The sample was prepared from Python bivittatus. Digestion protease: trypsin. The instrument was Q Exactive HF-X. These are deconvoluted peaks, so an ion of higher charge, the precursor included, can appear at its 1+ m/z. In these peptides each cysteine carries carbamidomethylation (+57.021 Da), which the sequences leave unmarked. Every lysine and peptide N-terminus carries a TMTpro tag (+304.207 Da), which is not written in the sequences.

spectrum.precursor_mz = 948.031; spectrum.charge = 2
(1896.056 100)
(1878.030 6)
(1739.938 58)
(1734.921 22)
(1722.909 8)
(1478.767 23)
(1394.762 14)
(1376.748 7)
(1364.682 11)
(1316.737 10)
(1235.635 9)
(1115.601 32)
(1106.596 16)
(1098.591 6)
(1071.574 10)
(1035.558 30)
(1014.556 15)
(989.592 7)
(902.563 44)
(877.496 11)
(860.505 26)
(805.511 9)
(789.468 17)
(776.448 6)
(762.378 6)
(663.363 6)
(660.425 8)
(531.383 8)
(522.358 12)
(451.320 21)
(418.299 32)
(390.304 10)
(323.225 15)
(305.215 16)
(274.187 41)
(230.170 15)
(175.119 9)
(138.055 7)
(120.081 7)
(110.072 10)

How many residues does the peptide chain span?
Residues: 15.

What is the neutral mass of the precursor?
From (m/z − 1.00728) × 2 we get 1894.047 Da.

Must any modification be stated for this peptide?
None.

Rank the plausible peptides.
  IIEEAPGPGIQPDVR, 99%

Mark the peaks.
175.119  y1
274.187  y2
305.215  tag ion
390.304  a1
418.299  b1
531.383  b2
660.425  b3
789.468  b4
860.505  b5
1035.558  y10
1106.596  y11
1235.635  y12
1364.682  y13

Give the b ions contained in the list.
b1, b2, b3, b4 and b5.

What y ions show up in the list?
y1, y2, y10, y11, y12 and y13.